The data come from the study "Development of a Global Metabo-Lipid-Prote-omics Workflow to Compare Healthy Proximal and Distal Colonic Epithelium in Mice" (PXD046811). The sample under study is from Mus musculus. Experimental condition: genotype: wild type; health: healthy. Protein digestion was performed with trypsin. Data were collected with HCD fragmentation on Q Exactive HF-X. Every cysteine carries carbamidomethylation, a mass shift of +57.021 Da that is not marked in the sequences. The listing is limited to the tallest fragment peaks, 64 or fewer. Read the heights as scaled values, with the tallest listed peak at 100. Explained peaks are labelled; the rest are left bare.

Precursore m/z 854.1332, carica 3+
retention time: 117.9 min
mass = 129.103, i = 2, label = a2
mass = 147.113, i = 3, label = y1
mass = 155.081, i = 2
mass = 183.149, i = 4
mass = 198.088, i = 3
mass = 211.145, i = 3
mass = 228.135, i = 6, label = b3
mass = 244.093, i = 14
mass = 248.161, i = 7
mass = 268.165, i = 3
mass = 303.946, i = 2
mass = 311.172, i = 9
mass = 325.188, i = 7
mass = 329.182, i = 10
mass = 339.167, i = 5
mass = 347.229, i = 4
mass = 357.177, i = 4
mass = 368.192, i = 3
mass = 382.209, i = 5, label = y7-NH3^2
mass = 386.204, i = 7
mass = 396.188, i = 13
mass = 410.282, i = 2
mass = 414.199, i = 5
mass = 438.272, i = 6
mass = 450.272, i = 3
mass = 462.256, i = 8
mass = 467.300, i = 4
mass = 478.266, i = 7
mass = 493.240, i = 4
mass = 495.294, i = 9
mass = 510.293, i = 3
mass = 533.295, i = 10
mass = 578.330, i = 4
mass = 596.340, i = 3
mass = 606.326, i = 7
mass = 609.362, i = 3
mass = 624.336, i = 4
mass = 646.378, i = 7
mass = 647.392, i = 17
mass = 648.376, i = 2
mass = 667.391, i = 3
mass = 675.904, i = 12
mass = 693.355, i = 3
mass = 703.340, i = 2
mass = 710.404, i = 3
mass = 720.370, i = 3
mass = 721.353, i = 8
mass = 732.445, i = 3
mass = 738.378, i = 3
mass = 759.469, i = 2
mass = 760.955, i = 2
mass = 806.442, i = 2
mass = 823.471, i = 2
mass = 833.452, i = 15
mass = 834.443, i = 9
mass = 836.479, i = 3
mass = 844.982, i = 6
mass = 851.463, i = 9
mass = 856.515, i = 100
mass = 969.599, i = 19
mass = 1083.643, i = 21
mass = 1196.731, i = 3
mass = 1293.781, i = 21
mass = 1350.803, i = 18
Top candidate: VGAVASLIQSVASFSIYSPHTGIQK (60%)
Observed mass: 2559.378 Da
Another precursor seems to contribute: EGGLGPLNIPLLADVTK (2+), giving 244.09 b3, 248.16 y2, 347.23 y3, 357.18 b4, 414.20 b5, 462.26 y4, 533.30 y5, 624.34 b7, 646.38 y6, 738.38 b8, 851.46 b9, 856.52 y8, 969.60 y9, 1083.64 y10, 1196.73 y11, 1293.78 y12, 1350.80 y13